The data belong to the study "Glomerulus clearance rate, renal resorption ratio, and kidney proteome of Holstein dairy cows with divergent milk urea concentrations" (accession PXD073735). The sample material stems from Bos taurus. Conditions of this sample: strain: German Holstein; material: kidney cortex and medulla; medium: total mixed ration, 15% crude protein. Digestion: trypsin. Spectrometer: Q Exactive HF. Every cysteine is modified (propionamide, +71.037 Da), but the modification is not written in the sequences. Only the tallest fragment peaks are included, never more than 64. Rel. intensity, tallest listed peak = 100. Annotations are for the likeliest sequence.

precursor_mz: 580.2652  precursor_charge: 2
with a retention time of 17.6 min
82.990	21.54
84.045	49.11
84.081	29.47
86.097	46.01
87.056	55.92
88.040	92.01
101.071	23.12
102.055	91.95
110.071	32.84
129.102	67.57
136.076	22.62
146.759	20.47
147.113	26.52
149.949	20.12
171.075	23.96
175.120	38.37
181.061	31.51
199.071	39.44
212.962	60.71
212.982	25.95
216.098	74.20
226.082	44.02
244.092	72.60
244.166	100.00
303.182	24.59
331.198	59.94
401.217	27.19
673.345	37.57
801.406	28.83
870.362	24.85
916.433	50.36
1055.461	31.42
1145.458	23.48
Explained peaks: 147.113 [y1 +K]; 244.166 [y2 +P]; 331.198 [y3 +S]; 673.345 [y6 +NDL]; 801.406 [y7 +Q]; 916.433 [y8 +D]; 244.092 [b2 +NE]; 129.102 [y1-H2O]; 226.082 [b2-H2O]; 87.056 [a1]; 216.098 [a2]; 84.045 [immonium E-H2O]; 84.081 [immonium K-NH3]; 86.097 [immonium L/I]; 88.040 [immonium D]; 101.071 [immonium Q]; 102.055 [immonium E]
Proposed peptides:
1) NEDQNDLSPK (confidence 99%)
Modifications: none; Molecular formula: C46H74N14O21; Theoretical neutral mass: 1158.5153 Da; Cleavages seen: 6 of 9; Measured neutral mass: 1158.516 Da; Residues whose order the peaks leave open: N1-E2, N5-L7